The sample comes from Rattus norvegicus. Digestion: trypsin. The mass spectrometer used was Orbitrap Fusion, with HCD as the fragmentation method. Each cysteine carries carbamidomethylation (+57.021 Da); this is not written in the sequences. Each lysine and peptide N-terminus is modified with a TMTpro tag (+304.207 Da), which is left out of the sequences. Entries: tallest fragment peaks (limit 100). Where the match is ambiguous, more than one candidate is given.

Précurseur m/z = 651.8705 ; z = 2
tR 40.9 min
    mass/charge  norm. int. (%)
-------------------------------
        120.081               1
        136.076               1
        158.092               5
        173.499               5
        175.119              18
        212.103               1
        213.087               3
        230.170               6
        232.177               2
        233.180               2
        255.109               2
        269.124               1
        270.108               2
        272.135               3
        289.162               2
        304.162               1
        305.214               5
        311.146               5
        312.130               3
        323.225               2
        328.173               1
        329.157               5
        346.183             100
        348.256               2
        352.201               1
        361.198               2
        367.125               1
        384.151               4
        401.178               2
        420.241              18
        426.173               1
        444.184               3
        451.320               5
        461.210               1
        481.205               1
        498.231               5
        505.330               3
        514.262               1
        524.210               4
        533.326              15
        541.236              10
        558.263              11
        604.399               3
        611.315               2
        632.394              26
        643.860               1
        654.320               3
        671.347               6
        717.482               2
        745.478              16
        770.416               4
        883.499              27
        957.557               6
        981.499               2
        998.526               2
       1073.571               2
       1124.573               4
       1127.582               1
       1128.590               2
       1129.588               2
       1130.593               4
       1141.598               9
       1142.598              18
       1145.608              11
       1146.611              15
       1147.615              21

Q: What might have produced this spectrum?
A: DLVLPDGNR, 0.99

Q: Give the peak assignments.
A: 158.092 is y1-NH3+; 175.119 is y1+; 213.087 is PD internal; 270.108 is PDG internal; 272.135 is y2-NH3+; 289.162 is y2+; 305.214 is tag ion; 328.173 is y3-H2O+; 329.157 is y3-NH3+; 346.183 is y3+; 384.151 is PDGN internal; 420.241 is b1+; 444.184 is y4-NH3+; 461.210 is y4+; 505.330 is a2+; 533.326 is b2+; 541.236 is y5-NH3+; 558.263 is y5+; 604.399 is a3+; 632.394 is b3+; 654.320 is y6-NH3+; 671.347 is y6+; 717.482 is a4+; 745.478 is b4+; 770.416 is y7+; 883.499 is y8+; 957.557 is b6+

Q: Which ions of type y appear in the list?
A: y1, y2, y3, y4, y5, y6, y7 and y8.

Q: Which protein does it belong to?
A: RNA-binding protein 5 (Rbm5, B2GV05), residues 319 to 327.